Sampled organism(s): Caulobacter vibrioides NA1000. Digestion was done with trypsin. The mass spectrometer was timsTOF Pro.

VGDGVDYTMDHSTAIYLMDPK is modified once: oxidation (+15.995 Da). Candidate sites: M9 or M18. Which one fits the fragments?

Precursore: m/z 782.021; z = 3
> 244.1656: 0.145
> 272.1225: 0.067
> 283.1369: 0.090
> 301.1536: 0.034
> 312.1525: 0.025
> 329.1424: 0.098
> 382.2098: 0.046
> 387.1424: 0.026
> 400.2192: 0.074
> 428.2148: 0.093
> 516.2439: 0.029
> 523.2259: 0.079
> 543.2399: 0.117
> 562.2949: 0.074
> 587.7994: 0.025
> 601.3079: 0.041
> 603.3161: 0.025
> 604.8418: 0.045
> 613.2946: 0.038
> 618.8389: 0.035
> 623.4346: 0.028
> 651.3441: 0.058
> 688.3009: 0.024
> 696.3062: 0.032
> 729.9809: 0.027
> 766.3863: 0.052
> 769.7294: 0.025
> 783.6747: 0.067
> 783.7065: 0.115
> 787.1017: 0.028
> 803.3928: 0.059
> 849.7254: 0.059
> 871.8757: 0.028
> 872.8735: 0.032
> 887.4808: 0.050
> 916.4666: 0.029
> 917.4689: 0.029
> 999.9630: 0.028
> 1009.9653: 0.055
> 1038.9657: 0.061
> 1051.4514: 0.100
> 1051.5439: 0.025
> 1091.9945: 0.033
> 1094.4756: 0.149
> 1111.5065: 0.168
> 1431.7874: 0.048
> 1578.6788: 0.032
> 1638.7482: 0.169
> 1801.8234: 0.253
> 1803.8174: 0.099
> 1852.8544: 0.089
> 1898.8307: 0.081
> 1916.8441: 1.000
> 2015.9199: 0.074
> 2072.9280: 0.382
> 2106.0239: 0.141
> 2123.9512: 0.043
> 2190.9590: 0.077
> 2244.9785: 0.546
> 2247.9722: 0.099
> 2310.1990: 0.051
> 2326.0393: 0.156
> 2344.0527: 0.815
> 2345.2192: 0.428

VGDGVDYTM(ox)DHSTAIYLMDPK, modified at M9. A modification at M9 accounts for y6 at 766.3863, y9 at 1051.5439 and b15 at 1578.6788, whereas one at M18 does not.

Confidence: 99%
Fragment matches:
m/z 244.1656: y2
m/z 272.1225: b3
m/z 329.1424: b4
m/z 400.2192: a5
m/z 428.2148: b5
m/z 523.2259: YLMD internal
m/z 543.2399: b6
m/z 603.3161: y5
m/z 688.3009: b7-H2O
m/z 766.3863: y6
m/z 999.9630: y17-NH3 2+
m/z 1051.5439: y9
m/z 1094.4756: y19 2+
m/z 1578.6788: b15
m/z 1638.7482: y14
m/z 1801.8234: y15
m/z 1898.8307: y16-H2O
m/z 1916.8441: y16
m/z 2015.9199: y17
m/z 2072.9280: y18
m/z 2123.9512: y19-CH4SO
m/z 2244.9785: y20
m/z 2344.0527: prec